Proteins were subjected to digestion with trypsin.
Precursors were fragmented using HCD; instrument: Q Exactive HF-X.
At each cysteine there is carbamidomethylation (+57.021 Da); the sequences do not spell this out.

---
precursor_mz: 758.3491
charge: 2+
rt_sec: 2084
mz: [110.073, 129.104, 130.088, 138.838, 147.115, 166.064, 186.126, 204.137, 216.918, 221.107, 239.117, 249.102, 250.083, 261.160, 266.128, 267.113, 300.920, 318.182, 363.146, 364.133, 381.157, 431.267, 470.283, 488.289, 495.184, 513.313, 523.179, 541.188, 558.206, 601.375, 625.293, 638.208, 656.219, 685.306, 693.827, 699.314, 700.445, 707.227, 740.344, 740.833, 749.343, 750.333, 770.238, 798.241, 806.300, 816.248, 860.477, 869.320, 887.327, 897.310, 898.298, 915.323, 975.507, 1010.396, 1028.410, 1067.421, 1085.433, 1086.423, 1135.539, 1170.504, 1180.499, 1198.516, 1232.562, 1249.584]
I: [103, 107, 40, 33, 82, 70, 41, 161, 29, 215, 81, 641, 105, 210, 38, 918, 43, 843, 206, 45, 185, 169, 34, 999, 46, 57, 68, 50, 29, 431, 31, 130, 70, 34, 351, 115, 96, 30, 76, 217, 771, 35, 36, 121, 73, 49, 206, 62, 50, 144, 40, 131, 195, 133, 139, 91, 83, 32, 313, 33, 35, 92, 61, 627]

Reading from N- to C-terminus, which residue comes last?
Lysine, K.

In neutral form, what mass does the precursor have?
1514.684 Da; that is (m/z − 1.00728) times 2.

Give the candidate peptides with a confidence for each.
{"EHNCDCVIGLGGGK": "high, 99%"}

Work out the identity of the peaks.
488.289 = y6+ | 267.113 = b2+ | 318.182 = y4+ | 749.343 = parent-H2O++ | 249.102 = b2-H2O+ | 1249.584 = y12+ | 601.375 = y7+ | 693.827 = y13++ | 1135.539 = y11+ | 261.160 = y3+ | 860.477 = y9+ | 363.146 = b3-H2O+ | 975.507 = y10+ | 381.157 = b3+ | 431.267 = y5+ | 204.137 = y2+ | 897.310 = b7-H2O+ | 1028.410 = b8+ | 1010.396 = b8-H2O+ | 915.323 = b7+ | 638.208 = b5-H2O+ | 798.241 = b6-H2O+ | 129.104 = y1-H2O+ | 110.073 = Imm-H | 700.445 = y8+ | 1198.516 = b10+ | 1067.421 = b9-H2O+ | 1085.433 = b9+ | 147.115 = y1+ | 239.117 = a2+ | 656.219 = b5+ | 523.179 = b4-H2O+ | 1232.562 = y12-NH3+ | 541.188 = b4+ | 887.327 = a7+ | 816.248 = b6+ | 364.133 = b3-NH3+ | 186.126 = y2-H2O+ | 898.298 = b7-NH3+ | 130.088 = y1-NH3+ | 1180.499 = b10-H2O+ | 625.293 = y12++

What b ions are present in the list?
b2, b3, b4, b5, b6, b7, b8, b9 and b10.

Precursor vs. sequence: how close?
The error is +15.2 ppm relative to the theoretical m/z of 758.3376.